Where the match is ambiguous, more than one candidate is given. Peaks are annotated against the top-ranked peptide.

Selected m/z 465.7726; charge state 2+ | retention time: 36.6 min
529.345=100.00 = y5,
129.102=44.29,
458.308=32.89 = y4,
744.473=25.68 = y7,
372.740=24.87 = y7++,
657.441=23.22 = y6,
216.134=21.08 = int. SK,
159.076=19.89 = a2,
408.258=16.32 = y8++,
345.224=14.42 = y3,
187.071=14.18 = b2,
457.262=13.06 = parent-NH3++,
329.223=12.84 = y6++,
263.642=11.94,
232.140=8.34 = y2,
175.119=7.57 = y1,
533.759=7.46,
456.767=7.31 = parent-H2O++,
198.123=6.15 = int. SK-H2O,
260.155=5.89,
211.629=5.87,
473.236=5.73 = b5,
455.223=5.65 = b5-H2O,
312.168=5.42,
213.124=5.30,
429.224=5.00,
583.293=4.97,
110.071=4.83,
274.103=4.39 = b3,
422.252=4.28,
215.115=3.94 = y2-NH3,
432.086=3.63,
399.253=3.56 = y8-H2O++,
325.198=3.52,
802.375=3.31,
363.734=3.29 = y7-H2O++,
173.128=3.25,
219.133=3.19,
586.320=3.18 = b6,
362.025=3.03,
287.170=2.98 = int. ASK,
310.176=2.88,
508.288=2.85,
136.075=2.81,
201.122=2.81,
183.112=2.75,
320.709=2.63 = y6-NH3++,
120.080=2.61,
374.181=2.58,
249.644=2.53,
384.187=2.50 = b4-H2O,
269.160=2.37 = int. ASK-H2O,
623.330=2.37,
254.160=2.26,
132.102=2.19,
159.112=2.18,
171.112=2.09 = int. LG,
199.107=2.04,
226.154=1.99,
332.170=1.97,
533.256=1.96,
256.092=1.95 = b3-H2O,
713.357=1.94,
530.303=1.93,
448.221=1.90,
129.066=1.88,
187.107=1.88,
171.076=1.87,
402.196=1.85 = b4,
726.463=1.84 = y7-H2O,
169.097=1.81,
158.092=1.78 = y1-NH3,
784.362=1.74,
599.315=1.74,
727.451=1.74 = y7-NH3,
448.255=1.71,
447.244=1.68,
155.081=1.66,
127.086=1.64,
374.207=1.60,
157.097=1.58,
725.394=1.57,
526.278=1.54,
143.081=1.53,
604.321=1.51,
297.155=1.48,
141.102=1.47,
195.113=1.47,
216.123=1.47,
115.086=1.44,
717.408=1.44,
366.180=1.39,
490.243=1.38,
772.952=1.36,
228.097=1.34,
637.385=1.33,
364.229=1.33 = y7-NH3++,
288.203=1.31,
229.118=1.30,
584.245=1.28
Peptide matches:
#1 DASKALLGR | near certain, 99%
Calculated monoisotopic mass: 929.5294 Da; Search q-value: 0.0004; Taxon: Homo sapiens; Residues whose order the peaks leave open: none

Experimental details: Organism(s): Homo sapiens. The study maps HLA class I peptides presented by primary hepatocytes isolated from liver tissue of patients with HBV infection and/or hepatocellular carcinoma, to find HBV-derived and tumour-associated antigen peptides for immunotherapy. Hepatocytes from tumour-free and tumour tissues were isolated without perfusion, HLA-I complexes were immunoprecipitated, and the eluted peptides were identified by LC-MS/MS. Keep in mind that nobody digested this sample with a protease before measuring it. Acquired on Orbitrap Fusion Lumos with HCD.